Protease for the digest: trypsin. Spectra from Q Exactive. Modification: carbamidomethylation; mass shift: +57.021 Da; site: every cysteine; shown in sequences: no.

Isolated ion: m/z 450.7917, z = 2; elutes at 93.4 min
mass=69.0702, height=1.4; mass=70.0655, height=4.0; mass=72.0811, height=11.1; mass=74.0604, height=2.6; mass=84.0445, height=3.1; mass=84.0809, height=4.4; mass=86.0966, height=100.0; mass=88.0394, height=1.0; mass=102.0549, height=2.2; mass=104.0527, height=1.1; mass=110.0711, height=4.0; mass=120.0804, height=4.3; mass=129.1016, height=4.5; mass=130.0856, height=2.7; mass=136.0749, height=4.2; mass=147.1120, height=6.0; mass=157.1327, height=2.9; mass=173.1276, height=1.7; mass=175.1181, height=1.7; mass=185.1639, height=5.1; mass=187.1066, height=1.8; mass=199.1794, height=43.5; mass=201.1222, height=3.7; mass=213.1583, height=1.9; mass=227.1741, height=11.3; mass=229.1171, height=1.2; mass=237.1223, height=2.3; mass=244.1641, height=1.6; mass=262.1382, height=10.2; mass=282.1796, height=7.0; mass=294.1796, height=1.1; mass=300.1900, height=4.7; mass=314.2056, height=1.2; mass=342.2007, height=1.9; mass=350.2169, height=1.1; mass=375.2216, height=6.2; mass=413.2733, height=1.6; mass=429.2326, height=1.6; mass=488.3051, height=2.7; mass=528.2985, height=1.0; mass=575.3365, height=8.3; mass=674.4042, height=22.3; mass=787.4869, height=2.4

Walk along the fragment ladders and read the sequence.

Taking the precursor at m/z 450.7917 with its charge of 2+, we get a neutral mass of 899.569 Da.

y series read C-terminus first; origin at water plus a proton (19.018):
y1 147.1120: +128.0942 = K
y2 262.1382: +115.0262 = D
y3 375.2216: +113.0834 = L/I
y4 488.3051: +113.0835 = L/I
y5 575.3365: +87.0314 = S
y6 674.4042: +99.0677 = V
y7 787.4869: +113.0827 = L/I
Spacing between the final y ion and MH+: 113.09 = L/I

b series from the N-terminal end, starting value H+ (1.007):
b2 227.1741: +226.1668 = a mass that would fit L/I + L/I
b? 413.2733: +186.0992 = tentatively W, or S + V, order unknown

The peptide comes out as LIVSLLDK, calculated mass 899.569 Da. The steps do not tell L from I, so the letters chosen there are not shown by the ladders.

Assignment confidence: very high, 99%
Assigned peaks: {"147.1120": "y1", "262.1382": "y2", "375.2216": "y3", "488.3051": "y4", "575.3365": "y5", "674.4042": "y6", "787.4869": "y7", "227.1741": "b2", "413.2733": "b4", "129.1016": "y1-18", "130.0856": "y1-17", "199.1794": "a2", "173.1276": "int(SL-28)", "185.1639": "int(IV-28)", "187.1066": "int(VS)", "201.1222": "int(SL)", "213.1583": "int(IV)", "229.1171": "int(LD)", "282.1796": "int(IVS-18)", "300.1900": "int(IVS)", "314.2056": "int(SLL)", "342.2007": "int(LLD)", "429.2326": "int(SLLD)", "72.0811": "immonium V", "84.0809": "immonium K-17", "86.0966": "immonium L/I", "88.0394": "immonium D"}